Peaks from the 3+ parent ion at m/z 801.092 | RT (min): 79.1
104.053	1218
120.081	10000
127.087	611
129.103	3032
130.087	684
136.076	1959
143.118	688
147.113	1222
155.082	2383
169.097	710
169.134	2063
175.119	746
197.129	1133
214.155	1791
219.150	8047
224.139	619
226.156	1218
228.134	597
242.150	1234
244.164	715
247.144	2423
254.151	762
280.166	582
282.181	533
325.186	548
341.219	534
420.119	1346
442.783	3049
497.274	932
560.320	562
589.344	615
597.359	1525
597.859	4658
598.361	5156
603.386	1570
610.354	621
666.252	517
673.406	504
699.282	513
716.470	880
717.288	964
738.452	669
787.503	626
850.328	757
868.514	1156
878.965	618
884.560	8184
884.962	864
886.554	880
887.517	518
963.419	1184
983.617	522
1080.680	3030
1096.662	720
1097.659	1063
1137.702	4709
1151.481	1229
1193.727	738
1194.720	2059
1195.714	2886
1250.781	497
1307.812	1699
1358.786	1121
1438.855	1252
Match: FVSGC[Carbamidomethyl]DPSIMGIGPVPAISGALKK
Estimated confidence: 0.99
Theoretical neutral mass: 2400.2545 Da | Species: Homo sapiens | Order taken from the database: F1-V2, S3-D6, P7-S8, S19-K23
Assigned peaks: 147.113 is y1 | 603.386 is y6 | 716.470 is y7 | 787.503 is y8 | 884.560 is y9 | 442.783 is y9++ | 983.617 is y10 | 1080.680 is y11 | 1137.702 is y12 | 1250.781 is y13 | 1307.812 is y14 | 1438.855 is y15 | 868.514 is y18++ | 247.144 is b2 | 666.252 is b6 | 850.328 is b8 | 963.419 is b9 | 1151.481 is b11 | 129.103 is y1-H2O | 130.087 is y1-NH3 | 219.150 is a2 | 127.087 is int(GP-CO) | 155.082 is int(GP) | 169.097 is int(PA) | 169.134 is int(PV-CO) | 197.129 is int(PV) | 228.134 is int(GIG) | 242.150 is int(GAL) | 254.151 is int(GPV) | 282.181 is int(PAI) | 325.186 is int(GIGP) | 420.119 is int(SGC[Carbamidomethyl]D) | 497.274 is int(PAISGA) | 104.053 is imm(M) | 120.081 is imm(F)

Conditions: The sample was prepared from Homo sapiens. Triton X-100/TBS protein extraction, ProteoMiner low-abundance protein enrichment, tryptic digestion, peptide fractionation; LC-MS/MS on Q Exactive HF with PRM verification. Recorded for this sample: material: liver tissue; method: LC-MS/MS, Q Exactive HF. Fragmentation mode: HCD.